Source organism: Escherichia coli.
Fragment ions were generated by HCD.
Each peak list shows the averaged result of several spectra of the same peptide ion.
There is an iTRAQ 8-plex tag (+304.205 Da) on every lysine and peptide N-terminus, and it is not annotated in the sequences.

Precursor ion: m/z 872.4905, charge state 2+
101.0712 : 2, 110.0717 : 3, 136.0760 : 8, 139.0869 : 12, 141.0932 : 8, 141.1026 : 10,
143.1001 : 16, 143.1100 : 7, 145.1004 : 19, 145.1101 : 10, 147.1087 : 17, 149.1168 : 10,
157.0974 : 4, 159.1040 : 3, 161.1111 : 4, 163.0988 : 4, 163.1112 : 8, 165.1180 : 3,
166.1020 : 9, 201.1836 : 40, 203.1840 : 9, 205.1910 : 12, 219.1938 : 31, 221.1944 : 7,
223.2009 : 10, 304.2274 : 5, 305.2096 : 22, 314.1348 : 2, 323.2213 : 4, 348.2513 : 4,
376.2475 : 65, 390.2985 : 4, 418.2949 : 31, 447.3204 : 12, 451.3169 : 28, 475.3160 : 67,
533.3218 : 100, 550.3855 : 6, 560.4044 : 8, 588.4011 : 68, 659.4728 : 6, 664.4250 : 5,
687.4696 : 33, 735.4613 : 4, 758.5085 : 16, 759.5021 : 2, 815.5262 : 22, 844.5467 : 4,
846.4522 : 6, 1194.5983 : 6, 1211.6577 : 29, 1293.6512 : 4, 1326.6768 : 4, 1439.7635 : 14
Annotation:
451.3169,y1 +K
550.3855,y2 +V
664.4250,y3 +N
735.4613,y4 +A
1211.6577,y8
1326.6768,y9 +D
418.2949,b1 +L
533.3218,b2 +D
846.4522,b5 +PSE
1194.5983,b8 +YAN
1293.6512,b9 +V
390.2985,a1
314.1348,internal PSE
136.0760,immonium Y
305.2096,whole tag
Putative peptide: LDPSEYANVK, 0.99
Mods: only the fixed ones; Source protein: Aspartate carbamoyltransferase catalytic subunit (pyrB, P0A786); Residues: 236-245; Protein's organism: Escherichia coli